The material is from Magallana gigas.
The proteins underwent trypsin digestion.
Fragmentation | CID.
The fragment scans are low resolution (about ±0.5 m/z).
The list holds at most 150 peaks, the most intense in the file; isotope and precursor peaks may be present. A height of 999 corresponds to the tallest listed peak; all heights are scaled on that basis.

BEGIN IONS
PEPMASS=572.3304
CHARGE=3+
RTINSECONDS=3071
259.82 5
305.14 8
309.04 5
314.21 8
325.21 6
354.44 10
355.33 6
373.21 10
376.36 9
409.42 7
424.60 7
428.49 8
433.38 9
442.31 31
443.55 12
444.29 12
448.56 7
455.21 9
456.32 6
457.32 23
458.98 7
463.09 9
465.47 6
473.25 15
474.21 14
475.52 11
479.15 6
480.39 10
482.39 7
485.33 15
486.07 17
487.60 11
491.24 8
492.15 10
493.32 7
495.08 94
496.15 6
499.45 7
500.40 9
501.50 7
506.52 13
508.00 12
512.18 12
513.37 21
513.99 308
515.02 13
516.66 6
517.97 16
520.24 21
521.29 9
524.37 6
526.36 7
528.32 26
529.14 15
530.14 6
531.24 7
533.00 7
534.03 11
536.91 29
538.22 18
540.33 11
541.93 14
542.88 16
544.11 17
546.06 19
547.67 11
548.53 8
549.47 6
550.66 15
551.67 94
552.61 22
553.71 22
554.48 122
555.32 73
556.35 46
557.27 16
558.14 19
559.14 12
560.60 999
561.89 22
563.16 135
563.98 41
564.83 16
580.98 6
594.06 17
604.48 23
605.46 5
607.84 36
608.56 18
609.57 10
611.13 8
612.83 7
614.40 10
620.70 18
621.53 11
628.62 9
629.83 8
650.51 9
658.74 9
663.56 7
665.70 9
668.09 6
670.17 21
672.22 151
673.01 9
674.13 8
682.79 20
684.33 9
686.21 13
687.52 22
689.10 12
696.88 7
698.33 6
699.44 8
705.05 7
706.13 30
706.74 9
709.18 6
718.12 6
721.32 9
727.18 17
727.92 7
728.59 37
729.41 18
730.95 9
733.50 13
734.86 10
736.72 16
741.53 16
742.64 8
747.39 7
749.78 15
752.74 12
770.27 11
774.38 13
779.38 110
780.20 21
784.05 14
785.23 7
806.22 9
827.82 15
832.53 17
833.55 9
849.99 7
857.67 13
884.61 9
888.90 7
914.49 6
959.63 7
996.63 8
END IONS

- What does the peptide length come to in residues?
  16 residues.

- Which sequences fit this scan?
  ASTIQIIRVEEVAASK
Probability correct: 0.99

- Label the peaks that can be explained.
  y5-H2O+ at 457.32; y9++ at 495.08; y14-H2O+++ or y14-NH3+++ at 513.99; y10++ at 551.67; y6+ at 604.48; y6+ isotope at 605.46; y11++ at 607.84; y12++ at 672.22; b13++ at 706.13; y13++ at 728.59; y14++ at 779.38

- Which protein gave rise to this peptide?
  60S ribosomal protein L18a (CGI_10026412, K1RDM2), residues 121 to 136; the same sequence is also encoded elsewhere (other genes: 3).

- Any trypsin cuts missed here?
  Missed sites: 1, after R8.